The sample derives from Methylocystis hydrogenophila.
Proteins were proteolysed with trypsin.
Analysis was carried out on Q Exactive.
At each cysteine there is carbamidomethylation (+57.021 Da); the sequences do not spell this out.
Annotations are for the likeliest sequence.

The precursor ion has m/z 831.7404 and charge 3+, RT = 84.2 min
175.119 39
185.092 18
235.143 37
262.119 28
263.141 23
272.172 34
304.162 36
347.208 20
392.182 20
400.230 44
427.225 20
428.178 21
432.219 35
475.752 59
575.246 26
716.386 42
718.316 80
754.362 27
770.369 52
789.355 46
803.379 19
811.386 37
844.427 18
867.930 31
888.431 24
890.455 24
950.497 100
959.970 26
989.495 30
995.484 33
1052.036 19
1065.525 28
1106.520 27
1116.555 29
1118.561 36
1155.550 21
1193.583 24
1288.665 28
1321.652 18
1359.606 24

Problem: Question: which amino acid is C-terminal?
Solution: Arginine, R.

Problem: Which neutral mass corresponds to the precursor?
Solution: Using (m/z − 1.00728) × 3, the mass is 2492.199 Da.

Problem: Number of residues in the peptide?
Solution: Its length is 21 residues.

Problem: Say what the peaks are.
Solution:
175.119	y1 +R
716.386	y6
427.225	y7^2 +H
950.497	y8 +P
475.752	y8^2
1065.525	y9 +D
1193.583	y10 +Q
1321.652	y11 +Q
754.362	y12^2 +W
811.386	y13^2 +N
867.930	y14^2 +I
1106.520	y18^2
770.369	y19^3 +P
1155.550	b10-NH3
428.178	internal-PSEN
575.246	internal-PSENF

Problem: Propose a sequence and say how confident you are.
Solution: IAPSENFINWQQDPHGNWLAR
Probability: 0.99
Runners-up: n/a